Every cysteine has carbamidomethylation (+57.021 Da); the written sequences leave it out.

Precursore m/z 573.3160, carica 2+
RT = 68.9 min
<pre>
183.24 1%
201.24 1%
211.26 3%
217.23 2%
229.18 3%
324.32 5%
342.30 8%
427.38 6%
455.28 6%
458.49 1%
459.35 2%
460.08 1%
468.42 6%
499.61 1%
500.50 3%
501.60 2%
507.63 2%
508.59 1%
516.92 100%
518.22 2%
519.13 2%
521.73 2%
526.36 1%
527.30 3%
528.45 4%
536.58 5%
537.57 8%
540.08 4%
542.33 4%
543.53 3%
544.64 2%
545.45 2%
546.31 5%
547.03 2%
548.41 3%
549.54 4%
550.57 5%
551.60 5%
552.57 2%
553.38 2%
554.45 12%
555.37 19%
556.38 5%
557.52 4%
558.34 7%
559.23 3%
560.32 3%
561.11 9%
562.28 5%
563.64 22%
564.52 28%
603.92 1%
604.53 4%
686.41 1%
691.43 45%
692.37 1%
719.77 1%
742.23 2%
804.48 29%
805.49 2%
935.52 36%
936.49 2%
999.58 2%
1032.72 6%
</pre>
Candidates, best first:
1) LPMISNTLEK 99%
Formula: C50H88N12O16S; Monoisotopic mass: 1144.6162 Da; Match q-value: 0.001; Source protein: AP-1 complex subunit beta-1 (APL2, P36000); Position in protein: 566-575; Organism: Saccharomyces cerevisiae; Neutral mass: 1144.617 Da; Order not shown by the fragments: N6-E9
Identified fragments: 516.92 y9++; 691.43 y6; 935.52 y8; 804.48 y7; 564.52 prec-H2O++; 342.30 b3; 427.38 a4; 455.28 b4; 468.42 y8++; 324.32 b3-H2O; 542.33 b5; 211.26 b2; 999.58 b9; 936.49 y8 M+1; 805.49 y7 M+1; 692.37 y6 M+1

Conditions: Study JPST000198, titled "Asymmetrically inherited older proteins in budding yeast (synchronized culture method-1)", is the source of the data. The sample was prepared from Saccharomyces cerevisiae. Recorded for this sample: material: mother cells; treatment: alpha-factor synchronization; time: one cell cycle after G1 release; fraction: fraction 12. Digestion enzyme: trypsin. The peptides were measured on LTQ Orbitrap. The fragment scans are low resolution (about ±0.5 m/z).